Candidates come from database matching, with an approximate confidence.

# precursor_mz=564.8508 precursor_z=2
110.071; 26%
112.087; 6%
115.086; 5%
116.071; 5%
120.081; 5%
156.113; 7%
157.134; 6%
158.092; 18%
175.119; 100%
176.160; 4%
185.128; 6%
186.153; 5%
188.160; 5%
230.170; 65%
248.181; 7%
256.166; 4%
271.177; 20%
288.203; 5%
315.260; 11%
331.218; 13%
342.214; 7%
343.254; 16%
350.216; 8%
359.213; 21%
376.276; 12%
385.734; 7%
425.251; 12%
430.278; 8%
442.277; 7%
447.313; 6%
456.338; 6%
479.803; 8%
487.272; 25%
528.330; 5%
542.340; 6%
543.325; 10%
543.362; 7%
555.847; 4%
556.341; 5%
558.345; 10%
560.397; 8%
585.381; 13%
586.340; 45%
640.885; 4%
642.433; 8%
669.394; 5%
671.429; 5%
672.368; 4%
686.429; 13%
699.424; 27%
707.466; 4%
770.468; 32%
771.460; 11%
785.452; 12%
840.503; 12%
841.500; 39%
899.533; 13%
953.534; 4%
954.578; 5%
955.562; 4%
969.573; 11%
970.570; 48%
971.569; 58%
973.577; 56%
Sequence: [TMT6plex]-EQVIAALR
Estimated confidence: 98%
Mods: a TMT 6/10/11-plex tag on the N-terminus | Formula: C47[13C]4H90N13[15N]O14 | Theoretical neutral mass: 1127.6865 Da | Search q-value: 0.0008 | Order taken from the database: none
Peak annotations: {"y1": 175.12, "y2": 288.20, "y4": 430.28, "y5": 543.36, "y6": 642.43, "b1": 359.21, "b2": 487.27, "b3": 586.34, "b4": 699.42, "b5": 770.47, "b6": 841.50, "b7": 954.58, "y1-NH3": 158.09, "y2-NH3": 271.18, "y3-NH3": 342.21, "a1": 331.22, "a3": 558.35, "a4": 671.43, "precursor-H2O(2+)": 555.85, "precursor-NH3(2+)": 556.34, "int IA-CO": 157.13, "int IA": 185.13, "int IAA": 256.17, "imm. R-NH3": 112.09, "whole tag": 230.17}

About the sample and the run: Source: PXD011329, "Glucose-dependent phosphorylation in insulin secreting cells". This sample is of Rattus norvegicus origin. The sample: strain: INS-1E; material: cell lysate; medium: Krebs-Ringer bicarbonate HEPES buffer; multiplexed conditions: high glucose 16.7 mM and low glucose 2.5 mM at 5, 30 and 60 min. The enzyme used for digestion was trypsin. The peptides were measured on LTQ Orbitrap Elite.